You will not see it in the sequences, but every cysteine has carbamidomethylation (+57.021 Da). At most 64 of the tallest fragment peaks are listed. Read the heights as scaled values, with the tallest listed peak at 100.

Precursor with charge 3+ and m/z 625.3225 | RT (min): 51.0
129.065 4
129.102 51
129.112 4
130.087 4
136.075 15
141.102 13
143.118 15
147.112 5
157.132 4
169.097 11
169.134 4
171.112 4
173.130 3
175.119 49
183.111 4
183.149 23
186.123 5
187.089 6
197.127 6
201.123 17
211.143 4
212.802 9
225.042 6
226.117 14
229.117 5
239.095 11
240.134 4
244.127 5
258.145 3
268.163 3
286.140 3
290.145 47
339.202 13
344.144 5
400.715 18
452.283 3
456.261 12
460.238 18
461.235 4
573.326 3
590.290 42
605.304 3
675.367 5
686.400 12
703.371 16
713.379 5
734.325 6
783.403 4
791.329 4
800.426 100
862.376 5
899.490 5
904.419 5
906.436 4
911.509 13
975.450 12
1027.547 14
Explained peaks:
* 175.119 = y1 +R
* 290.145 = y2 +D
* 590.290 = y5 +GKD
* 899.490 = y8 +LPV
* 1027.547 = y10 +GA
* 734.325 = b6
* 904.419 = b8 +IG
* 975.450 = b9 +A
* 187.089 = b3-H2O^2
* 286.140 = internal DIG
* 339.202 = internal GALP
* 344.144 = internal DLD
* 129.112 = immonium R
Best match: MMKDLDIGALPVGKDDR - fairly confident
PTMs: none
Intensity explained: 30%
Protein match: CBS domain-containing protein (HYPDE_23258, N0B0B0)
Precursor neutral mass: 1872.946 Da
Residues the ladder does not order: M1-D6, L10-V12, G13-D15

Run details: Species: Hyphomicrobium sp. MC8b. Experimental condition: strain: MC8b; material: cells; medium: mineral minimal medium; time: exponential phase; genome: PRJEB40967. The proteins underwent trypsin digestion. The mass spectrometer was Q Exactive HF.